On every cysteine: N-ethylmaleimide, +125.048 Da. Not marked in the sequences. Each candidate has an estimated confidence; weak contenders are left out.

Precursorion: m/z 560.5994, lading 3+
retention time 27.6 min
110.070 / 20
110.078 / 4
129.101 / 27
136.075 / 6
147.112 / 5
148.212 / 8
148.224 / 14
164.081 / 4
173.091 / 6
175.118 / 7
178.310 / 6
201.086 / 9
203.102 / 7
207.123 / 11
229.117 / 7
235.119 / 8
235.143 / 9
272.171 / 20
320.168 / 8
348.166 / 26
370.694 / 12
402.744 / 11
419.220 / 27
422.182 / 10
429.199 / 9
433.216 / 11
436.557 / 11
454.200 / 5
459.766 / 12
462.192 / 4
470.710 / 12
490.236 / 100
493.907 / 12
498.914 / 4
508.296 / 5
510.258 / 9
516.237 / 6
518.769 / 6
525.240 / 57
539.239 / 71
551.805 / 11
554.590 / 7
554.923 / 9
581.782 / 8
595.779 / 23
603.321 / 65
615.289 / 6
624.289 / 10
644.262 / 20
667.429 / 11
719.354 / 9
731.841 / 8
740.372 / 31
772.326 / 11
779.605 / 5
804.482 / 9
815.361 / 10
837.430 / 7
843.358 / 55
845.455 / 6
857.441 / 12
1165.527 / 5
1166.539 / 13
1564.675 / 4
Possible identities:
1. AEGDRDQAPHLGGGSGR (confidence 0.99)
Elemental formula: C66H106N26O26 | Calculated monoisotopic mass: 1678.7772 Da | Mass error: -0.5 ppm | Matched intensity: 62% | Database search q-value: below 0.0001 | Species: Rhodotorula toruloides | Observed mass: 1678.776 Da | Termini: one end was not made by the enzyme | Order taken from the database: A1-E2, G3-D6, G13-G16
Peak labels: y1 175.12 | y5 433.22 | y6 490.24 | y7 603.32 | y8 740.37 | y8(2+) 370.69 | y9 837.43 | y9(2+) 419.22 | y11(2+) 518.77 | y15(3+) 493.91 | b2 201.09 | b6 644.26 | b7 772.33 | b8 843.36 | b8(2+) 422.18 | b9(2+) 470.71 | b10(2+) 539.24 | b11(2+) 595.78 | b12(2+) 624.29 | y11-17(2+) 510.26 | y15-17(2+) 731.84 | b9-17(2+) 462.19 | b12-18(2+) 615.29 | a2 173.09 | a8 815.36 | prec-18(3+) 554.59 | prec-17(3+) 554.92 | int. PH-28 207.12 | int. PH 235.12 | imm(H) 110.07

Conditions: The study covers Yarrowia lipolytica and Rhodotorula toruloides. Proteins were subjected to digestion with trypsin. MS2 fragmentation method: HCD.